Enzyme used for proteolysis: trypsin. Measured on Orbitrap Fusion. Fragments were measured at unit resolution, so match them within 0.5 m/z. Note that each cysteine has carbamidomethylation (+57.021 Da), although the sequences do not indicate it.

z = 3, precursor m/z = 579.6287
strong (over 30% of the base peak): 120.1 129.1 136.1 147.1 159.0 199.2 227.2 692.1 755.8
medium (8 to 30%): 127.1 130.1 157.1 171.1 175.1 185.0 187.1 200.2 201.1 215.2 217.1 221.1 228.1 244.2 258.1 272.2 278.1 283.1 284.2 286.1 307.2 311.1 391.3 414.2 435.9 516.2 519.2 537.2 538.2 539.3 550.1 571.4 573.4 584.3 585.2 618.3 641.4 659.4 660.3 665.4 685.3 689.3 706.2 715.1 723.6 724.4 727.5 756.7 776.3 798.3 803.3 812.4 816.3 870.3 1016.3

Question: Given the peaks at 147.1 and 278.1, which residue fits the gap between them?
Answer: Gap 131.0: methionine (M), residue mass 131.0.

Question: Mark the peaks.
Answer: y1 = 147.1, y2 = 278.1, y3 = 391.3, y4 = 538.2, y5 = 685.3, y6 = 798.3, y11(2+) = 641.4, y12(2+) = 692.1, y13(2+) = 727.5, y14(2+) = 755.8, y15(2+) = 812.4, b2 = 227.2, b6 = 571.4, y1-H2O = 129.1, a2 = 199.2, imm(F) = 120.1

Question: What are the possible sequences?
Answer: ILGATDSSGHLM[+15.9949]FLMK (confidence 0.99)

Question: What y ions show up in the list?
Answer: y1, y2, y3, y4, y5, y6, y11, y12, y13, y14 and y15.

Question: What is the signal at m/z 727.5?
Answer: Assignment for m/z 727.5: y13(2+), i.e. the last 13 residues (ATDSSGHLMFLMK), charge 2+.

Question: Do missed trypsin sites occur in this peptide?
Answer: No missed cleavages.

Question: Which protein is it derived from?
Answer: GM01918p (HP1b, Q95SE0, Drosophila melanogaster), residues 104 to 119.